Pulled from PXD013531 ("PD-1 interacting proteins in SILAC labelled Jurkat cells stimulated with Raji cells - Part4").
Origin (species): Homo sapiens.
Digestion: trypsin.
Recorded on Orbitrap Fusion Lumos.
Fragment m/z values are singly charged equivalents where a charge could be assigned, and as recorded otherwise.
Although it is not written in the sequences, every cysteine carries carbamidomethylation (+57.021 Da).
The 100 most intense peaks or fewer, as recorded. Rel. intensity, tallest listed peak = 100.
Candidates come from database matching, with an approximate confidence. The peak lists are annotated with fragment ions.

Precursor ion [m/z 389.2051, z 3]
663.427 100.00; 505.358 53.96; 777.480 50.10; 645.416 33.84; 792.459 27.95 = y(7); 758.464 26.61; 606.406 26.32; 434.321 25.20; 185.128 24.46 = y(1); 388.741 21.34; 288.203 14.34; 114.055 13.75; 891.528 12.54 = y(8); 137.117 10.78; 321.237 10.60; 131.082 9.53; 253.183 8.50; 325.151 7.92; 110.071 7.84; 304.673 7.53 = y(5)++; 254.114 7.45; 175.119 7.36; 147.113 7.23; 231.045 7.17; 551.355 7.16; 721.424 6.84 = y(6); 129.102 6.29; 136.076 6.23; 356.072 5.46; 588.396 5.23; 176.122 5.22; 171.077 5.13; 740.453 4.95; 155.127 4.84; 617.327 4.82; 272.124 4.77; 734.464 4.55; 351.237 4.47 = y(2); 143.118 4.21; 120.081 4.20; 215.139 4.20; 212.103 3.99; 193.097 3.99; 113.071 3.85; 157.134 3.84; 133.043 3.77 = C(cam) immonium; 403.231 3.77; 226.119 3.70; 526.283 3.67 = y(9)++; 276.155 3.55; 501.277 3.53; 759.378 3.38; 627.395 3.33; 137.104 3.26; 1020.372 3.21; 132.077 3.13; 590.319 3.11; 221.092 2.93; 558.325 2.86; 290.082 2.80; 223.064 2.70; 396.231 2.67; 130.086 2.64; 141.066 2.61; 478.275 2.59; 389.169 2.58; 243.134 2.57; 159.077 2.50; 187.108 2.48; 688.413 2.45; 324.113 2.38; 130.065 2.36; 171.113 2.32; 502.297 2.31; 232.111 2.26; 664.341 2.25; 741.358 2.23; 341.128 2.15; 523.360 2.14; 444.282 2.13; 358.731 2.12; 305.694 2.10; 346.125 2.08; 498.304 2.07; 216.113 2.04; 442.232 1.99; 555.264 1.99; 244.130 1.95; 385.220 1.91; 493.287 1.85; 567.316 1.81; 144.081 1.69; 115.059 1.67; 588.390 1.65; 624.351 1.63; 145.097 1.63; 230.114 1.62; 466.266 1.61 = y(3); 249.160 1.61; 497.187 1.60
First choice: NCVAIAADR[+10.0083]R[+10.0083]
Est. probability: 85%
Modified residues: a heavy SILAC label on R9 and a heavy SILAC label on R10 | Formula: C33[13C]12H80N10[15N]8O15S | Cleavages seen: 8 of 9 | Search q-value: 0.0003 | Order not fixed by the main ion series: none